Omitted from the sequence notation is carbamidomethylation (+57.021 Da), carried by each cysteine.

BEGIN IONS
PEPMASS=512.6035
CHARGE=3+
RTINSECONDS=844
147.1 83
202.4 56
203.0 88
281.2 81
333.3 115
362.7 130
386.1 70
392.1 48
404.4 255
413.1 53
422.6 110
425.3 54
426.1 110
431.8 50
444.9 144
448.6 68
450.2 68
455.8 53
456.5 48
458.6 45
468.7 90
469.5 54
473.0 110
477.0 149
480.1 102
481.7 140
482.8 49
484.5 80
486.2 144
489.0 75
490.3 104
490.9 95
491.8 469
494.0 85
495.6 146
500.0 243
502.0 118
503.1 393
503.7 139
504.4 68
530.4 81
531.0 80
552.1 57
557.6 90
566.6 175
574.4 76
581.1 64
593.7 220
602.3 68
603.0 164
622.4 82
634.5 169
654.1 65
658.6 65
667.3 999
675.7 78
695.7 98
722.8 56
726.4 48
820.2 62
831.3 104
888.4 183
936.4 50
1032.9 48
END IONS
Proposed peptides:
* TTFGGKGANQAVASAR 90%
Mods: none | Chemical formula: C64H106N22O22 | Calculated monoisotopic mass: 1534.7852 Da | Error: +2.3 ppm | Bonds covered: 5 of 15 | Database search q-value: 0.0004 | Protein: Ribokinase (rbsK, A0A2T5INJ7) | Residues the ladder does not order: F3-Q10, S14-R16
Matched peaks: 667.3 = y14++ | 503.1 = y5 | 404.4 = y4 | 593.7 = b13-H2O++ or y13++ | 481.7 = b10++ | 333.3 = y3 | 473.0 = y10++ or b10-H2O++ | 203.0 = b2 or y4++ | 602.3 = b13++ | 658.6 = y14-H2O++

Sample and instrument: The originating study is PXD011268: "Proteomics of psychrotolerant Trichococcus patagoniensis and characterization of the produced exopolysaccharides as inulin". Sampled organism(s): Trichococcus patagoniensis. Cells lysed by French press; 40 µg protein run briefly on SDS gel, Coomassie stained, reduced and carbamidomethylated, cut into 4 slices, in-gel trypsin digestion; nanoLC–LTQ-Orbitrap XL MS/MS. The sample: strain: DSM 18806T; material: cells; treatment: growth at 30 °C; extract: French press lysate, in-gel tryptic digest; fraction: gel slice c. Digestion: trypsin. Peptide fragmentation: CID. MS2 resolution: low (0.5 m/z tolerance).